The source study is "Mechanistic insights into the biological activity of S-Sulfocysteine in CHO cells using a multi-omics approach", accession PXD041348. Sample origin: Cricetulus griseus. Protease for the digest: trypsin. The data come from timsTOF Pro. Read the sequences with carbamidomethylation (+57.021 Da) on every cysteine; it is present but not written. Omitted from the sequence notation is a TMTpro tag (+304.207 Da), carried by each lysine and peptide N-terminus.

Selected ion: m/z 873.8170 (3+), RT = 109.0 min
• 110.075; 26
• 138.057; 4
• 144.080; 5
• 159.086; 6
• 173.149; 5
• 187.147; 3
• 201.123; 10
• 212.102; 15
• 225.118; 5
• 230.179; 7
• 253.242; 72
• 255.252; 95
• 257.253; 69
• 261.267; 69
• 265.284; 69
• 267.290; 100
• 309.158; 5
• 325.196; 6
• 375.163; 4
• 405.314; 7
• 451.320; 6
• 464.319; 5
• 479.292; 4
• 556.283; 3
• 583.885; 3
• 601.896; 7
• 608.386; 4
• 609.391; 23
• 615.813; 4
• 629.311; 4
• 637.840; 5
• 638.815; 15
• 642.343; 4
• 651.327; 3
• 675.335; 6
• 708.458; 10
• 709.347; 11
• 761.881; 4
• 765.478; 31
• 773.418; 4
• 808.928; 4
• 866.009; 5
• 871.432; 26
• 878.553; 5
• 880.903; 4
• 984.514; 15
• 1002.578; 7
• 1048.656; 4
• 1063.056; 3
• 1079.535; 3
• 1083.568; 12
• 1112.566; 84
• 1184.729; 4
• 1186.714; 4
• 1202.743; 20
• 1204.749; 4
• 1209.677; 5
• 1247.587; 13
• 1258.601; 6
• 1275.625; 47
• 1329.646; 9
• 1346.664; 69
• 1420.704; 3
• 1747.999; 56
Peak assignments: 212.102 is int PGG, 451.320 is y1, 609.391 is y3, 629.311 is b8-H2O 2+, 642.343 is b3, 708.458 is y4, 709.347 is b10 2+, 765.478 is y5, 866.009 is y15-H2O 2+, 871.432 is b5, 878.553 is y6, 984.514 is b6, 1048.656 is y8, 1112.566 is b7, 1184.729 is y10-H2O, 1202.743 is y10, 1258.601 is b8-NH3, 1275.625 is b8, 1329.646 is b9-NH3, 1346.664 is b9
Sequence: AEHNDLQYAAPGGLIGVGTK (almost certain)
Modified residues: only the fixed ones | Elemental formula: C104[13C]14H189N27[15N]4O35 | Monoisotopic mass: 2618.4313 Da | Precursor mass error: -0.8 ppm | Bonds covered: 13 of 19 | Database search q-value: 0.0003 | Organism: Cricetulus griseus | Precursor neutral mass: 2618.429 Da | Specificity: one end was not made by the enzyme | Residues whose order the peaks leave open: A1-H3, N4-D5, P11-G12, G13-L14, G18-T19